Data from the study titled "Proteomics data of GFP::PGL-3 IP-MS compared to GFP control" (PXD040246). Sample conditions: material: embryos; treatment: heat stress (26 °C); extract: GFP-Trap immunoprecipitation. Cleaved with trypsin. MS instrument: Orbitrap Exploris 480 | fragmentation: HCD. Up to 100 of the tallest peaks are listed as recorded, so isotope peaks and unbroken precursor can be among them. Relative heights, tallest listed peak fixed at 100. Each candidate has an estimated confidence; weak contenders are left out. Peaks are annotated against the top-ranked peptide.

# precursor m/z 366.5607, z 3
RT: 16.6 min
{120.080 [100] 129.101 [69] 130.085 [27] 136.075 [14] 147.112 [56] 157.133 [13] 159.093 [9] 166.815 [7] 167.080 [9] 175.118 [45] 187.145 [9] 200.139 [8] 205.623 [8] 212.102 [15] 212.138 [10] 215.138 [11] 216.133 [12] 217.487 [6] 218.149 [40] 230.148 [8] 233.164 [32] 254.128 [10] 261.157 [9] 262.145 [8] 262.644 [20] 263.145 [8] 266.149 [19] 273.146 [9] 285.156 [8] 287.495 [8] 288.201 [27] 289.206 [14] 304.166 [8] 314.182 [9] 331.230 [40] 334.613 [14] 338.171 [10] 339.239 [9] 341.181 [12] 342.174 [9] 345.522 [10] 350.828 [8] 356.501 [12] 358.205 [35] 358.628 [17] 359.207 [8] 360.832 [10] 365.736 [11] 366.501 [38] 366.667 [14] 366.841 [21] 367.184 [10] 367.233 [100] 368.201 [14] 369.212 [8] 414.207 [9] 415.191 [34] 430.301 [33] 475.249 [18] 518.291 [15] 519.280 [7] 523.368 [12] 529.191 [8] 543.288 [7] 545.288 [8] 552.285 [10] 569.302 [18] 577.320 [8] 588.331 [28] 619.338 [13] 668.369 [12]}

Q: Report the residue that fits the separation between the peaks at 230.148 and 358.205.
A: For a gap of 128.057, the match is glutamine (Q), with residue mass 128.059.

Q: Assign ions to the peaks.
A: y1-H2O 129.10, y1-NH3 130.09, y1 147.11, y2-H2O 200.14, b2-H2O 212.14, y2 218.15, b2 230.15, b5++ 285.16, y3 331.23, b3-NH3 341.18, b3 358.21, b3 M+1 359.21, y4 430.30, b5 569.30, b6 668.37

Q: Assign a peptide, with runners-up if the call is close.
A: KTQPNVVLAK (confidence 99%)